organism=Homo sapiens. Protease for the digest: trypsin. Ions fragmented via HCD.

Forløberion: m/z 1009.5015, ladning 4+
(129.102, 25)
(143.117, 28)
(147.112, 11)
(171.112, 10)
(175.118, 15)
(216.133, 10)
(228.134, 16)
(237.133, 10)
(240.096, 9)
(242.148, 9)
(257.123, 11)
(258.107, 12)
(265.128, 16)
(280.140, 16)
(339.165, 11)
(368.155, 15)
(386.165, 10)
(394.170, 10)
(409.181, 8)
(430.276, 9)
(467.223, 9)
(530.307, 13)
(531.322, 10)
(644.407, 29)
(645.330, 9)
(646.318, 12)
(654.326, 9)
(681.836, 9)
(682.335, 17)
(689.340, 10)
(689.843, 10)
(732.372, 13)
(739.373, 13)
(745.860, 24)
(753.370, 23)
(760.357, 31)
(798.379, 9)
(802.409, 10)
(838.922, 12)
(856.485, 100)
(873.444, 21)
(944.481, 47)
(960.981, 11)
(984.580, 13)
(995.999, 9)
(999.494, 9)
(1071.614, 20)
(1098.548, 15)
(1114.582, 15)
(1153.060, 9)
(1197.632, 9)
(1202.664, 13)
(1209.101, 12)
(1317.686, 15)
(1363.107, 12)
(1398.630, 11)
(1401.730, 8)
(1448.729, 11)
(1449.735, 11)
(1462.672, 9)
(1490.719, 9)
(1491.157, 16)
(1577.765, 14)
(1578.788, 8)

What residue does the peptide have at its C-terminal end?
Arginine, R.

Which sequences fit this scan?
  (carb)-VHEEEIRELQAQLQEQQVQVEMDMSKPDLTAALR (prob. 99%)

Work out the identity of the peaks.
y1 175.118; y4 430.276; y5 531.322; y6 644.407; y8 856.485; y9 984.580; y10 1071.614; y11 1202.664; y12 1317.686; y13 1448.729; y14 1577.765; y15^2+ 838.922; y21^2+ 1209.101; b2 280.140; b3 409.181; b11^2+ 689.340; b12^2+ 753.370; internal-QEQ-H2O 368.155; internal-QEQ 386.165; b11^2+ M+1 689.843; y13 M+1 1449.735

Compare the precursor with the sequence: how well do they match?
The error is -1.7 ppm relative to the theoretical m/z of 1009.5032.

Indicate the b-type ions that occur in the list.
b2, b3, b11 and b12.

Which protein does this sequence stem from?
Desmin (DES, P17661), residues 242 to 275.

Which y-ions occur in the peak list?
y1, y4, y5, y6, y8, y9, y10, y11, y12, y13, y14, y15 and y21.